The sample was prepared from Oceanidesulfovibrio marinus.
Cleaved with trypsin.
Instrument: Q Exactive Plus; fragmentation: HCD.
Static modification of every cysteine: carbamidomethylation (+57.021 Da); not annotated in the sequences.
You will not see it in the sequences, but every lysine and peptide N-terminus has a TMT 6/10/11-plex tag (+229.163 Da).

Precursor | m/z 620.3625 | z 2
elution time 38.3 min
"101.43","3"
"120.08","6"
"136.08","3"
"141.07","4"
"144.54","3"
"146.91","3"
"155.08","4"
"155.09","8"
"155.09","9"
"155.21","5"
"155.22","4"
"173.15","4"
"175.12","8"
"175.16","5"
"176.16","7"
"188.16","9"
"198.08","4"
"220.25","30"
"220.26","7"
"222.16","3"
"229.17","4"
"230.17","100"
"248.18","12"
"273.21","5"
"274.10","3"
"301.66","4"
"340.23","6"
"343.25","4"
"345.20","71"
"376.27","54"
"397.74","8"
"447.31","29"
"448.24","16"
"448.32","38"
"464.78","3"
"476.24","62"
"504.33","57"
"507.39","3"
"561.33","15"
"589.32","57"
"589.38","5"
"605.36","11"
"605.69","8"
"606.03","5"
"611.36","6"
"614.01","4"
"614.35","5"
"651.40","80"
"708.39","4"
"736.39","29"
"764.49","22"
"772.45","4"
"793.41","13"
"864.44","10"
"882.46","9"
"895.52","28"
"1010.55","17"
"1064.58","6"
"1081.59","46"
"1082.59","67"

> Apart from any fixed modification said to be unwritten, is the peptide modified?
Modifications to report: none.

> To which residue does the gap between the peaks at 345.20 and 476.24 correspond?
The separation is 131.04, consistent with methionine (M) at residue mass 131.04.

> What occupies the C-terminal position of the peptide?
Lysine [K].

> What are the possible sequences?
DMIFGAK 99%

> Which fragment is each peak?
- Imm-F, 120.08
- intact tag, 230.17
- b1+, 345.20
- y1+, 376.27
- y2+, 447.31
- a2+, 448.24
- b2+, 476.24
- y3+, 504.33
- a3+, 561.33
- b3+, 589.32
- p-H2O++, 611.36
- y4+, 651.40
- a4+, 708.39
- b4+, 736.39
- y5+, 764.49
- b5+, 793.41
- b6+, 864.44
- y6+, 895.52